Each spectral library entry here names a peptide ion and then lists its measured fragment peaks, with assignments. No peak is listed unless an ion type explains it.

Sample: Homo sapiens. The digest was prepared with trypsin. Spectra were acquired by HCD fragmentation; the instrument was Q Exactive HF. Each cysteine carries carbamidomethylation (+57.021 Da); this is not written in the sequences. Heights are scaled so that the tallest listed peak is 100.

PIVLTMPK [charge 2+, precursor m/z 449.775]
129.102|10 (y(1)-H2O)
130.086|3 (y(1)-NH3)
147.113|10 (y(1))
183.149|100 (a(2))
185.164|5 (int IV-CO)
197.128|2 (int LT-H2O)
205.099|3 (int TM-CO)
211.144|35 (b(2))
213.160|10 (int IV)
215.138|1 (int LT)
226.155|12 (y(2)-H2O)
233.096|1 (int TM)
244.165|70 (y(2))
296.196|11 (int VLT-H2O)
310.212|10 (b(3))
314.207|16 (int VLT)
326.245|2 (int IVL)
336.191|2 (y(6)-NH3++)
375.205|11 (y(3))
395.304|1 (a(4))
423.296|2 (b(4))
427.294|3 (int IVLT)
445.247|2 (int VLTM)
476.254|9 (y(4))
506.333|5 (b(5)-H2O)
524.342|3 (b(5))
571.326|1 (y(5)-H2O)
589.338|15 (y(5))
688.405|39 (y(6))
801.491|15 (y(7))
Chance of being right: 99%